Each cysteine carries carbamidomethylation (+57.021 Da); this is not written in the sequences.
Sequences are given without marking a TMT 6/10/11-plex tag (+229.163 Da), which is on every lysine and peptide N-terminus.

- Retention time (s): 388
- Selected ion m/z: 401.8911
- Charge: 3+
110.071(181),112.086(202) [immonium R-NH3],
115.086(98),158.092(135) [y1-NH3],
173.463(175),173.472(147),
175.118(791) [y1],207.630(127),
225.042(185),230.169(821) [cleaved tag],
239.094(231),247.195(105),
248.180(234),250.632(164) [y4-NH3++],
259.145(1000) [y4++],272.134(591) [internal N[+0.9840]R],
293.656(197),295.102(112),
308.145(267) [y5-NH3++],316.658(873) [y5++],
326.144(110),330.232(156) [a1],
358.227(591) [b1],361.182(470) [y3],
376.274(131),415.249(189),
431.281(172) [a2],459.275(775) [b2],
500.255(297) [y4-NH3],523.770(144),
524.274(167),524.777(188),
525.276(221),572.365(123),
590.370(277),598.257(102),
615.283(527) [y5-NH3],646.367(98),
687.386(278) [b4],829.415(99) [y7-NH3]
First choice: QTLN[+0.9840]RGER
Posterior probability: 99%
Mods: deamidation on N4 | Error: -4.6 ppm | Intensity explained: 70% | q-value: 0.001 | Taxon: Chaetomium thermophilum | Stretches of unproven order: G6-E7

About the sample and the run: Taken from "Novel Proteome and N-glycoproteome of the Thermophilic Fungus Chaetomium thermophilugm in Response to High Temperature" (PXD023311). Sample species: Thermochaetoides thermophila. Sample details: strain: CGMCC 3.17990; material: mycelium; medium: CCM medium; time: 3 days growth; temperature: 30, 50 and 55 °C mixed in one TMT set; fraction: 8. Proteolytic enzyme: trypsin. The peptide ions were fragmented by HCD; the mass spectrometer was Q Exactive Plus.